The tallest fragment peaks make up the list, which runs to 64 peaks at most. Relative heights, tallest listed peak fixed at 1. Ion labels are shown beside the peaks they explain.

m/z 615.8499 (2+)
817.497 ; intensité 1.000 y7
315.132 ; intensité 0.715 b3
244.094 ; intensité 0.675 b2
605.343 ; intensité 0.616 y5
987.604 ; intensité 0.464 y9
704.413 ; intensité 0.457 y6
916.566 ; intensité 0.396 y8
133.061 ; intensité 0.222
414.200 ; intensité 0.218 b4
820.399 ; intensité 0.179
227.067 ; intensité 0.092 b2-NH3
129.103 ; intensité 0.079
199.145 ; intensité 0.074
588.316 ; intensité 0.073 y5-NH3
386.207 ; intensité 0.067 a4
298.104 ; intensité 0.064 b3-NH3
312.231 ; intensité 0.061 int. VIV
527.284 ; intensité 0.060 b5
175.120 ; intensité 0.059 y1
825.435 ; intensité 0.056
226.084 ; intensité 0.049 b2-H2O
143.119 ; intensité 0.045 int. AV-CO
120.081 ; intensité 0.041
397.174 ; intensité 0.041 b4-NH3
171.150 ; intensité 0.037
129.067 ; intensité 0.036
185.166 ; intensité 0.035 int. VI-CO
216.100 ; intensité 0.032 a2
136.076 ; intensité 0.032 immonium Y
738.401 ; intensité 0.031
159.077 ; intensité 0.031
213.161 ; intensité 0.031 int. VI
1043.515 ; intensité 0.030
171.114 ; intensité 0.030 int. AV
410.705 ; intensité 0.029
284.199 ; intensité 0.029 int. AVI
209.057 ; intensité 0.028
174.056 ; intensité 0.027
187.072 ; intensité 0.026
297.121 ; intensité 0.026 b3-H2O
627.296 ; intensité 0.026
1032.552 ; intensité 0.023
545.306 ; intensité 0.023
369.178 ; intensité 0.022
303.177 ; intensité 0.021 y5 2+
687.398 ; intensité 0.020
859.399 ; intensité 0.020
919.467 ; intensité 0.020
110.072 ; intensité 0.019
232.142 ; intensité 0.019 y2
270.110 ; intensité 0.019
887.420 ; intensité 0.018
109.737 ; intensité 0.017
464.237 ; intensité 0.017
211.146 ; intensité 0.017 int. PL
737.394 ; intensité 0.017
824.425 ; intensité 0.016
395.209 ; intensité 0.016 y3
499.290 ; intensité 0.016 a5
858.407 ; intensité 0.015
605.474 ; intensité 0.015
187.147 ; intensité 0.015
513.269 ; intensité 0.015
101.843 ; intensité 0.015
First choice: DQAVIVPLYGR, probability 99%
Formula: C56H91N15O16 | Precursor error: +6.8 ppm | Matched intensity: 81% | Bond coverage: 8 of 10 | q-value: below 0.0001 | Source protein: Alpha-1,4 glucan phosphorylase (C3Y92_18205, A0A4P6HP61) | Location: 184-194 | Precursor neutral mass: 1229.685 Da

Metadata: Recorded for this sample: material: cells; genotype: wild type; treatment: electron donor: methanol; dose: 20 mM; medium: sulfate basal medium with cobalt and vitamin B12; time: mid-exponential phase. The proteins were cleaved with trypsin. Instrument: Orbitrap Exploris 480; fragmentation: HCD.